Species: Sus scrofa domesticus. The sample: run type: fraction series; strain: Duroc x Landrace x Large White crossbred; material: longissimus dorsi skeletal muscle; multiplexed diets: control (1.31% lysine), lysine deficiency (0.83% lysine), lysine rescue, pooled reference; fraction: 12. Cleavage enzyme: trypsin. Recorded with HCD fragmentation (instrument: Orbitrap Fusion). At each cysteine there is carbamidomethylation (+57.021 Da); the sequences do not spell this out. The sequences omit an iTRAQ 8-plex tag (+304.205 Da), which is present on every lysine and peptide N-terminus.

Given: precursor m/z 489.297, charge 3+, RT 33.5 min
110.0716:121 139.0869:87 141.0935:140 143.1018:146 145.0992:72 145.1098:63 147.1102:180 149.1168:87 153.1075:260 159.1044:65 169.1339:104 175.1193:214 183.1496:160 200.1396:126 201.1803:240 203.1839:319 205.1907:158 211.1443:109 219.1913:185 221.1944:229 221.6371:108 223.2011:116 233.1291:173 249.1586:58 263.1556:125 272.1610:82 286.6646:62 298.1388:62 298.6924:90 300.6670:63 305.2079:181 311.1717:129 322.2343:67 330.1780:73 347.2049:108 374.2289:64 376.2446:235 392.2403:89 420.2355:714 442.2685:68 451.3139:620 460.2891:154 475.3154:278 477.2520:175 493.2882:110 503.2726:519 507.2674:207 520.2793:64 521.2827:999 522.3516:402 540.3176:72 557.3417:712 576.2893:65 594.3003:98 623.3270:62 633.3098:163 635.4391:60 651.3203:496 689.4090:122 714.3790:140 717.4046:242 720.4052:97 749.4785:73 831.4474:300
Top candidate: DTPVNLAK - 0.99
PTMs: only the fixed ones; Monoisotopic mass: 1464.8762 Da; Explained intensity: 37%; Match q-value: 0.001
Peak identities:
311.1717 → internal PVN
392.2403 → a1
420.2355 → b1
451.3139 → y1
493.2882 → a2
503.2726 → b2-H2O
521.2827 → b2
522.3516 → y2
635.4391 → y3
689.4090 → a4
717.4046 → b4
749.4785 → y4
831.4474 → b5